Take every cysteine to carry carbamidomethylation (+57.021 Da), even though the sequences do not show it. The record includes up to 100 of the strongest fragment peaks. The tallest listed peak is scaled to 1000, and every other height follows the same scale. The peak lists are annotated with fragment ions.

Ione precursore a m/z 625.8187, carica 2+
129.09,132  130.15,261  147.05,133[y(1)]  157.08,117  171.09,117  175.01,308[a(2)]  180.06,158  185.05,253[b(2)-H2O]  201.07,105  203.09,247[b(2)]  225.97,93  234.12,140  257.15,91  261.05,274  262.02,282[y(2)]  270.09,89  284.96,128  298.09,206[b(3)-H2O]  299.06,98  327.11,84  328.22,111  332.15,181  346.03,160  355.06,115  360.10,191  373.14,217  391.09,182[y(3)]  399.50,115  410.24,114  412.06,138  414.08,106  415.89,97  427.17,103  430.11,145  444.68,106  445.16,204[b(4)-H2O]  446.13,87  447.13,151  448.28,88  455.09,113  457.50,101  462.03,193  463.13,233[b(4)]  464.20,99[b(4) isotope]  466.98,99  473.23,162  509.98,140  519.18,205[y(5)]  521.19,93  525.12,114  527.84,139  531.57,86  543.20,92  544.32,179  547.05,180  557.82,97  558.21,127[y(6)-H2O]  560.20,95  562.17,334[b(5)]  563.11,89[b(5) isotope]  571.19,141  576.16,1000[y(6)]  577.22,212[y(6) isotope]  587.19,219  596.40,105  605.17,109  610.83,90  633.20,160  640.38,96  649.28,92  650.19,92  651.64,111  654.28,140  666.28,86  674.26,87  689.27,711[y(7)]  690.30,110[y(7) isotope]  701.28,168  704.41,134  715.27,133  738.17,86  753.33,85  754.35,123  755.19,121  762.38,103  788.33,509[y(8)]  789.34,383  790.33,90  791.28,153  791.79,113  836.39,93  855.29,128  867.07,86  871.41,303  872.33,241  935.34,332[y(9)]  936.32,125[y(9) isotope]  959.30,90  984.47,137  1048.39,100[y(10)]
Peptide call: TTIM[+15.9949]VIGGAEDK
Conf.: 99%
Could also be: nothing close
Calculated mass: 1249.6224 Da
Explained intensity: 37%
Bond coverage: 9 of 11
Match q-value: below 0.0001
From protein: Cyanophycinase (Tery_1964, Q113V8)
Protein positions: 18-29
Species: Trichodesmium erythraeum
Neutral mass: 1249.623 Da
Residues whose order the peaks leave open: G8-A9

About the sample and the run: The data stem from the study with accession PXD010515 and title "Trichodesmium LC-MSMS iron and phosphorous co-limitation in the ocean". The sample under study is from Trichodesmium erythraeum IMS101. Digested with trypsin. Instrument used: Orbitrap Fusion. Fragment m/z values are accurate only to about 0.5.